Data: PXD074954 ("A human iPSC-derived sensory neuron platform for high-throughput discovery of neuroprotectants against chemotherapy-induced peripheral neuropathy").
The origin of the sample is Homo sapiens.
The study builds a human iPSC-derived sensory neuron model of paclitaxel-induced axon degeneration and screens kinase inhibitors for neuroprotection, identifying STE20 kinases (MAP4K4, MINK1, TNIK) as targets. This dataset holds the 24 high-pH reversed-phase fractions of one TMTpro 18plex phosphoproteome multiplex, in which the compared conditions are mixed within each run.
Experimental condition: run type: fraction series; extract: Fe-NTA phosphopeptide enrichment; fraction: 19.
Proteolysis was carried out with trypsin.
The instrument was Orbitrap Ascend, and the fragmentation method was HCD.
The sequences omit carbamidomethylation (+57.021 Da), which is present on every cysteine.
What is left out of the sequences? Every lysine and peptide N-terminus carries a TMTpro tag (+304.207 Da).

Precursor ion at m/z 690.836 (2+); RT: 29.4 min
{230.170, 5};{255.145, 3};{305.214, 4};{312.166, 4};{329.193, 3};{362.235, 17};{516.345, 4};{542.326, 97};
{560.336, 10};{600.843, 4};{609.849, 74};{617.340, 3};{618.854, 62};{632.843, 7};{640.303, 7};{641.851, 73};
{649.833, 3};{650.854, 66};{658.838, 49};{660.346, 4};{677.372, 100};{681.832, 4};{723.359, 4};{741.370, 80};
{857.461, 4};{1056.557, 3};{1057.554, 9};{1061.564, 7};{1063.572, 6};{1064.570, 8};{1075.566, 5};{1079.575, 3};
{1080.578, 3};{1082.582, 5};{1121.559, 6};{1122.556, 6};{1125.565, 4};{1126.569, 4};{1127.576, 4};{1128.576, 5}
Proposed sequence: GPT[Phospho]PPAM[Oxidation]GPR
Posterior probability: 0.90
Formula: C50[13C]7H95N14[15N]2O19PS; Monoisotopic mass: 1379.6593 Da; Cleavages seen: 3 of 9; Taxon: Homo sapiens; Precursor neutral mass: 1379.657 Da; Order taken from the database: P2-T3, P4-M7, G8-R10
Assignments:
{230.170, 5} (?);{255.145, 3} (y2-NH3);{305.214, 4} (tag ion);{312.166, 4} (y3-NH3);{329.193, 3} (y3);{362.235, 17} (b1);{516.345, 4} (?);{542.326, 97} (b3-H3PO4);
{560.336, 10} (?);{600.843, 4} (?);{609.849, 74} (?);{617.340, 3} (?);{618.854, 62} (?);{632.843, 7} (?);{640.303, 7} (b3);{641.851, 73} (parent-H3PO4^2+);
{649.833, 3} (?);{650.854, 66} (?);{658.838, 49} (parent-CH4SO^2+);{660.346, 4} (?);{677.372, 100} (y7-CH4SO);{681.832, 4} (parent-H2O^2+);{723.359, 4} (?);{741.370, 80} (y7);
{857.461, 4} (?);{1056.557, 3} (?);{1057.554, 9} (?);{1061.564, 7} (?);{1063.572, 6} (?);{1064.570, 8} (?);{1075.566, 5} (?);{1079.575, 3} (?);
{1080.578, 3} (?);{1082.582, 5} (?);{1121.559, 6} (?);{1122.556, 6} (?);{1125.565, 4} (?);{1126.569, 4} (?);{1127.576, 4} (?);{1128.576, 5} (?)